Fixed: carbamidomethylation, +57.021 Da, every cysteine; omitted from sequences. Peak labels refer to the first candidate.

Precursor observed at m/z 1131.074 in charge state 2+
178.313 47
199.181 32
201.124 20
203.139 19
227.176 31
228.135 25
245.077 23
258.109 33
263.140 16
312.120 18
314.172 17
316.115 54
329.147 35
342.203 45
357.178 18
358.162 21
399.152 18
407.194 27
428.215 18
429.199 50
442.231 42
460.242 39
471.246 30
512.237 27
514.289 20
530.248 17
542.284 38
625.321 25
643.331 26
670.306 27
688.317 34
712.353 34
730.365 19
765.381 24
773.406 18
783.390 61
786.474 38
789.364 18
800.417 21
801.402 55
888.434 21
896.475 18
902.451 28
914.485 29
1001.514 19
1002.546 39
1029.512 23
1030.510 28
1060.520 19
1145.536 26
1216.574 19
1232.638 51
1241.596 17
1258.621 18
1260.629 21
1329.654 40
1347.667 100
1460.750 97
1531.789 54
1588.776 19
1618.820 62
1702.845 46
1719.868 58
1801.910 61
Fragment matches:
| m/z | ion |
|---|---|
| 203.139 | y2 +AL |
| 460.242 | y4 +QE |
| 786.474 | y7 +KVV |
| 1002.546 | y9 +SE |
| 1232.638 | y11 +TE |
| 1347.667 | y12 +D |
| 1460.750 | y13 +L |
| 1531.789 | y14 +A |
| 1618.820 | y15 +S |
| 1719.868 | y16 +T |
| 227.176 | b2 +LL |
| 342.203 | b3 +D |
| 471.246 | b4 +E |
| 542.284 | b5 +A |
| 643.331 | b6 +T |
| 730.365 | b7 +S |
| 801.402 | b8 +A |
| 914.485 | b9 +L |
| 1029.512 | b10 +D |
| 1702.845 | b16 |
| 1801.910 | b17 +V |
| 314.172 | y3-18 |
| 442.231 | y4-18 |
| 1329.654 | y12-18 |
| 625.321 | b6-18 |
| 712.353 | b7-18 |
| 783.390 | b8-18 |
| 896.475 | b9-18 |
| 1241.596 | b12-18 |
| 199.181 | a2 |
| 514.289 | a5 |
| 773.406 | a8 |
| 1001.514 | a10 |
| 228.135 | internal VQ |
| 245.077 | internal DE |
| 258.109 | internal QE |
| 316.115 | internal DEA |
| 329.147 | internal QEA |
| 357.178 | internal VQE |
| 358.162 | internal LDE |
| 428.215 | internal VQEA |
| 429.199 | internal LDEA |
| 1030.510 | b10+i |
Rank 1: LLDEATSALDTESEKVVQEAL (near certain, 99%)
Modified residues: none
Monoisotopic mass: 2260.1322 Da
Intensity explained: 77%
Bond coverage: 14 of 20
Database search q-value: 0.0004
Measured neutral mass: 2260.133 Da
Residues the ladder does not order: T11-E12, S13-E14, K15-V16, Q18-E19, A20-L21

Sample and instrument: Sample species: Homo sapiens. Conditions of this sample: method: Orbitrap Fusion Lumos, chymotrypsin digest, EThcD. The digest was prepared with chymotrypsin. MS2 fragmentation method: HCD.